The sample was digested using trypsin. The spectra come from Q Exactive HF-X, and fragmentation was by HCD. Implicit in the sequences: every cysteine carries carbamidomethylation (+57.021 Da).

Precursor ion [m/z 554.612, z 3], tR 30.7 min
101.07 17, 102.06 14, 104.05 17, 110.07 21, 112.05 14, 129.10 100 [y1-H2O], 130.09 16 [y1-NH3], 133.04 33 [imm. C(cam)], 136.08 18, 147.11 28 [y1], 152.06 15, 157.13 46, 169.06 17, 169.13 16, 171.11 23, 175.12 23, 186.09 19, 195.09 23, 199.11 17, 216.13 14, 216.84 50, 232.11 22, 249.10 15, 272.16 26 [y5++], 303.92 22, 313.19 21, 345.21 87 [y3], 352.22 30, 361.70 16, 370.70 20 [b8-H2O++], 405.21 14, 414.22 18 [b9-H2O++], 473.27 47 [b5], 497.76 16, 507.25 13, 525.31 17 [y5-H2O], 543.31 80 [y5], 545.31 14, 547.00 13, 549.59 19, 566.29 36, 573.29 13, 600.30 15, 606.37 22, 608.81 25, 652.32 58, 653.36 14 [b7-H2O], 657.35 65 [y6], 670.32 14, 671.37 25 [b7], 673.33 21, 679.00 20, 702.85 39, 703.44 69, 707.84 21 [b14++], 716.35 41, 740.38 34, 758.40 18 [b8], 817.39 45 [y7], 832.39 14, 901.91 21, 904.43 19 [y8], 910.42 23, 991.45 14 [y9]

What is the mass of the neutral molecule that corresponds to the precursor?
Applying (m/z − 1.00728) × 3 yields 1660.814 Da.

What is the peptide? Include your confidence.
KLGSSPTSSCNPTPTK
Certainty: 0.99

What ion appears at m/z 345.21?
The signal at m/z 345.21 is annotated y3: the last 3 residues (PTK), charge 1+.

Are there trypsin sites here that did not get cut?
Cleavage did not occur after K1; the total is 1.

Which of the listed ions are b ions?
b5, b7, b8 and b14.

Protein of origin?
Cytospin-B (Specc1, Q5SXY1), residues 129 to 144.